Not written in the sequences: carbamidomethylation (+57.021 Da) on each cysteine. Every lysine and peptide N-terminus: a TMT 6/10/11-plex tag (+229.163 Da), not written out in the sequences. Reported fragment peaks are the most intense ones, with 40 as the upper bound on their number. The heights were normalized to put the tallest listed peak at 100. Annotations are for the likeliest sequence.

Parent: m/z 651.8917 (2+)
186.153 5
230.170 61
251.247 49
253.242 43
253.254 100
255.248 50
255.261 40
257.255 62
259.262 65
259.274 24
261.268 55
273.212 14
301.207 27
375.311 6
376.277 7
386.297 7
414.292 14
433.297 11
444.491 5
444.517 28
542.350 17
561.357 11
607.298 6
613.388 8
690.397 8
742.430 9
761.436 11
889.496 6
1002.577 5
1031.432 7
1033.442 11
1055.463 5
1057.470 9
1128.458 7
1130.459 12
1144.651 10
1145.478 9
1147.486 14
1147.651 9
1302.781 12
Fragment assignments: 376.277 = y1 +K, 433.297 = y2 +G, 561.357 = y3 +Q, 690.397 = y4 +E, 761.436 = y5 +A, 889.496 = y6 +Q, 1002.577 = y7 +L, 301.207 = b1 +A, 414.292 = b2 +L, 542.350 = b3 +Q, 613.388 = b4 +A, 742.430 = b5 +E, 273.212 = a1, 386.297 = a2, 1302.781 = p, 230.170 = tag ion
Leading candidate: ALQAEQGK (near certain, 99%)
Modifications: only the fixed ones | Elemental formula: C51[13C]8H101N13[15N]2O17 | Calculated monoisotopic mass: 1301.7709 Da | Precursor mass error: -1.6 ppm | Intensity explained: 26% | From protein: Dynein light intermediate chain, axonemal (MGAL_10B056931, A0A8B6HSL7) | Neutral mass: 1301.769 Da

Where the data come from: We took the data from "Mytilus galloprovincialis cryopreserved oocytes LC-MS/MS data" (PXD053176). The sample analysed here came from Mytilus galloprovincialis. The sample: material: oocytes; multiplexed conditions: seawater control, DMSO 1.5 M, ethylene glycol 1.5 M, each cryoprotectant with flash freezing or monitored slow freezing; fraction: 3. The proteins had been digested by trypsin. Recorded on LTQ Orbitrap Elite.